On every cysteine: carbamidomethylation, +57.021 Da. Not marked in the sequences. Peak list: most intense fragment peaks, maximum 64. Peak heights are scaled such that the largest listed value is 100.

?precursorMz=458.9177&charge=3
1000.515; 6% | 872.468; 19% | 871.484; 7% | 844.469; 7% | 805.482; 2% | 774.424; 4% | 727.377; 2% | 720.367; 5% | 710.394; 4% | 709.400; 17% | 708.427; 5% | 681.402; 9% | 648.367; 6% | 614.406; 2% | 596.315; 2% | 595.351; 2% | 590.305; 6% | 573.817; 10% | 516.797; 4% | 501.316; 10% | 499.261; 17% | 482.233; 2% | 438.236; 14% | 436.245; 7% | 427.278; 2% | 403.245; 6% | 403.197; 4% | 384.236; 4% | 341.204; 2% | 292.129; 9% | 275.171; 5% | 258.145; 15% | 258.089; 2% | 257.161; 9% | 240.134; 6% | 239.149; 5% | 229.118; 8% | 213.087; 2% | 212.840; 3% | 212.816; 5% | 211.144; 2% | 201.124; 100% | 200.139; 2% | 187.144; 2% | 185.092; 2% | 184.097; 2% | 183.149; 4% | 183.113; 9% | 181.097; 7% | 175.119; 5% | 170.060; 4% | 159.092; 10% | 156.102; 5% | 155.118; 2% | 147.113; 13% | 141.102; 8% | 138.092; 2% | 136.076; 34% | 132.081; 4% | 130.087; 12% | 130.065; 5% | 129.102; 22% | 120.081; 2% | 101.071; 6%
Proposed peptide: DLNLRDPIYQK
Probability correct: 99%
Modifications: none; Formula: C61H99N17O19; Theoretical neutral mass: 1373.7303 Da; Bond coverage: 6 of 10; From protein: S-adenosylmethionine synthase (DPMN_024154, A0A9D4RC16); Protein positions: 383-393; Neutral mass: 1373.731 Da; Order taken from the database: D1-L2, L4-D6, P7-I8
Interpreted peaks: 201.124: a2; 136.076: imm(Y); 129.102: y1-H2O; 499.261: internal NLRD; 258.145: y2-NH3; 438.236: y3; 147.113: y1; 130.087: y1-NH3; 573.817: y9^2; 292.129: internal YQ; 257.161: y2-H2O; 229.118: b2; 101.071: imm(Q); 648.367: y5; 275.171: y2; 516.797: y8^2; 384.236: internal NLR; 183.149: internal PI-CO; 211.144: internal PI; 727.377: b6; 213.087: internal DP; 185.092: internal DP-CO; 138.092: y2^2

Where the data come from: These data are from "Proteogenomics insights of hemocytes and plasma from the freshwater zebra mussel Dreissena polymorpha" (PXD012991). The sample comes from Dreissena polymorpha. Peptides were produced with trypsin as the protease. Measurements were performed with Q Exactive as the instrument.